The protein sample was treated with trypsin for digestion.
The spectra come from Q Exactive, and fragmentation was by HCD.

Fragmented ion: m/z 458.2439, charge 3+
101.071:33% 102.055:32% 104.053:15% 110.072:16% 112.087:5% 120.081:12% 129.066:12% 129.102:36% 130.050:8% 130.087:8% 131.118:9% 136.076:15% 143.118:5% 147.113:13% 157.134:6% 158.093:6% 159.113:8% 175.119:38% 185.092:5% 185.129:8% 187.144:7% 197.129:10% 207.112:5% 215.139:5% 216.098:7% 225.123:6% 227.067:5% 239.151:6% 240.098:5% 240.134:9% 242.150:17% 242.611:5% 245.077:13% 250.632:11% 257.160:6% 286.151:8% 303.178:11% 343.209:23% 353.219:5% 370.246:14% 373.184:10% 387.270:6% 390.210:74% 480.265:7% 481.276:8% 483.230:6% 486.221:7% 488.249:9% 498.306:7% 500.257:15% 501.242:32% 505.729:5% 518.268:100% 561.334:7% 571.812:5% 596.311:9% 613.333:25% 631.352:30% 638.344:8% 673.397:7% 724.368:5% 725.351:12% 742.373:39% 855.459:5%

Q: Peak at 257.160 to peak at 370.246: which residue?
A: It works out to 113.086, which fits leucine or isoleucine (L/I) (residue mass 113.084).

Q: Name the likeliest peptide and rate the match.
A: KQLQDELQSQR
P(correct): 99%
Could also be: nothing close

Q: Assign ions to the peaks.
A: y_4 = 518.268, y_3 = 390.210, b_6 = 742.373, y_1 = 175.119, imm. Q = 101.071, y_4-NH3 = 501.242, imm. E = 102.055, y_5 = 631.352, b_5 = 613.333, QL internal = 242.150, y_4-H2O = 500.257, b_3 = 370.246, DE internal = 245.077, b_6-NH3 = 725.351, y_4-H2O++ = 250.632, y_2 = 303.178, y_3-NH3 = 373.184, b_2-NH3 = 240.134, y_2-NH3 = 286.151, b_4-NH3 = 481.276, b_4 = 498.306, LQDE internal = 486.221, QS internal = 216.098, b_2-H2O = 239.151, b_2 = 257.160, y_1-NH3 = 158.093, b_6-H2O = 724.368, DE-H2O internal = 227.067, imm. R-NH3 = 112.087, b_7 = 855.459, b_3-NH3 = 353.219

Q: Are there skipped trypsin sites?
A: Total missed: 1 (after K1).

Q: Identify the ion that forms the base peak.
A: The signal at m/z 518.268 corresponds to y_4, namely the last 4 residues (QSQR), charge 1+.

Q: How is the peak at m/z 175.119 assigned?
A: Peak at m/z 175.119, assigned y_1: the last residue (R), charge 1+.

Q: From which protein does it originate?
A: Ankycorbin (Rai14, Q9EP71), residues 454 to 464.